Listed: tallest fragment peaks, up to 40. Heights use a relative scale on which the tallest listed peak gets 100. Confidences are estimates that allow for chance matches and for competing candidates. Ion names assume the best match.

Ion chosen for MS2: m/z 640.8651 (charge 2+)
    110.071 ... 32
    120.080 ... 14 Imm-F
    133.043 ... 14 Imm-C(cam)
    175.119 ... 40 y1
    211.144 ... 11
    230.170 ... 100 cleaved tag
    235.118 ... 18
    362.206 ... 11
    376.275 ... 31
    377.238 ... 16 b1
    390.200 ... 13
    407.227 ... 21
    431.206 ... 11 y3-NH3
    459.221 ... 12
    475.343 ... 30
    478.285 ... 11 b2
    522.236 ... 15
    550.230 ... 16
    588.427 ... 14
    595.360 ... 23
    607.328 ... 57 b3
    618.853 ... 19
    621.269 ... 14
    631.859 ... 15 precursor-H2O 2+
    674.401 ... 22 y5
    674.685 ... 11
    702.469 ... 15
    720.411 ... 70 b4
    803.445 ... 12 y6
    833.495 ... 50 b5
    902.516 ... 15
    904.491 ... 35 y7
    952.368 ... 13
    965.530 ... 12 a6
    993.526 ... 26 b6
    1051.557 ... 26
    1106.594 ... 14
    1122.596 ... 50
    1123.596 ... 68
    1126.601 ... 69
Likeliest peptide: [TMT6plex]-FTEILC[Carbamidomethyl]LR (99%)
Calculated monoisotopic mass: 1279.7161 Da
Precursor mass error: -0.4 ppm
Matched intensity: 47%
Backbone bonds with an ion: 7 of 7
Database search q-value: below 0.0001
Organism: Felis catus
Precursor neutral mass: 1279.716 Da

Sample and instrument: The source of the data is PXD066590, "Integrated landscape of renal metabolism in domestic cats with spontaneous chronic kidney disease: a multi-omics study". The sample under study is from Felis catus. Experimental condition: material: kidney medulla. The peptides result from digestion with trypsin. Which instrument? Orbitrap Fusion Lumos.